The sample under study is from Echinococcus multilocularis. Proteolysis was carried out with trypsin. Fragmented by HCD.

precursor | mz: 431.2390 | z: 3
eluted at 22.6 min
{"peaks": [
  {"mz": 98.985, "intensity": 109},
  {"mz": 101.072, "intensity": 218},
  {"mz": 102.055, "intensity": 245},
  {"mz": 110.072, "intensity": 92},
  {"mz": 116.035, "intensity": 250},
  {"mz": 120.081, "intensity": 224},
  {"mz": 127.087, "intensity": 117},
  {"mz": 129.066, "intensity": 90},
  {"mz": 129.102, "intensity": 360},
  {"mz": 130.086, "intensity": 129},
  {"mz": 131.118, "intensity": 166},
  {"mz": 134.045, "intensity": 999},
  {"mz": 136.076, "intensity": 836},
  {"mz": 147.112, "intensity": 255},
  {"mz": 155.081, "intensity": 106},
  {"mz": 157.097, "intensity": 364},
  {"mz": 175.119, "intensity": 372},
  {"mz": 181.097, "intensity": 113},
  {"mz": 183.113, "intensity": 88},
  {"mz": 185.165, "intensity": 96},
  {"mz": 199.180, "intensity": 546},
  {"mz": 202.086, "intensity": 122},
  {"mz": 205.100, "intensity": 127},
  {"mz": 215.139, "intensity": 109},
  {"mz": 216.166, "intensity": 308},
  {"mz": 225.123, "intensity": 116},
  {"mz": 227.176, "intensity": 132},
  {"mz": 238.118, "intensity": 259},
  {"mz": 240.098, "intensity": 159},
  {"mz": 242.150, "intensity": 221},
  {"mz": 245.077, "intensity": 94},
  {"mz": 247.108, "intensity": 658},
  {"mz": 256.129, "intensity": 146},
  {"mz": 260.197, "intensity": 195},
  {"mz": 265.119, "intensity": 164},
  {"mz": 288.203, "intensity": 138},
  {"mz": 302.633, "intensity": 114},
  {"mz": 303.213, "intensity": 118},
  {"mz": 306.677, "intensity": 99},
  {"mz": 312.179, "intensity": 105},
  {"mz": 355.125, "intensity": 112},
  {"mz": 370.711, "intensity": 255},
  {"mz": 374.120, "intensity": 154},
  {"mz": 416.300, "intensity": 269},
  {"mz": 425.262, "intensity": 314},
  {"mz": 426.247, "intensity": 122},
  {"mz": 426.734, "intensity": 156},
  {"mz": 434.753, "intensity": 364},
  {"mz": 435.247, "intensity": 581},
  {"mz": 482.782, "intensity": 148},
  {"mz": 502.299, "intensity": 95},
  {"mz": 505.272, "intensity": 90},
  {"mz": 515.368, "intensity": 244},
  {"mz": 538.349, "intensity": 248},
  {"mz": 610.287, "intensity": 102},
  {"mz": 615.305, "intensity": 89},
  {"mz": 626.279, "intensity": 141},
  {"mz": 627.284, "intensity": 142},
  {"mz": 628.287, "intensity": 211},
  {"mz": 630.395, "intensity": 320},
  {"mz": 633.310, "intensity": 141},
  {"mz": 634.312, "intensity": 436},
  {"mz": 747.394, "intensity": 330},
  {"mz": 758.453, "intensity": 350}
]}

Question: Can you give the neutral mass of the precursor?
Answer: From (m/z − 1.00728) × 3 we get 1290.695 Da.

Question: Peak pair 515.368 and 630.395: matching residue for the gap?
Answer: With a residue mass of 115.027, aspartate (D) matches the gap of 115.027.

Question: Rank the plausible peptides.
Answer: EYLQQDVLRK
Confidence in the match: confident

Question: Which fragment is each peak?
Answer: y1 at 147.11, y2 at 303.21, y3 at 416.30, y4 at 515.37, y5 at 630.40, y6 at 758.45, y1-H2O at 129.10, y1-NH3 at 130.09, y7-H2O++ at 434.75, y7-NH3++ at 435.25, a1 at 102.06, a2 at 265.12, imm. Q at 101.07, imm. Y at 136.08

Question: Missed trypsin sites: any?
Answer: 1, namely after R9.

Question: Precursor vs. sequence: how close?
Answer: From the calculated m/z, 431.2383, an error of +1.5 ppm follows.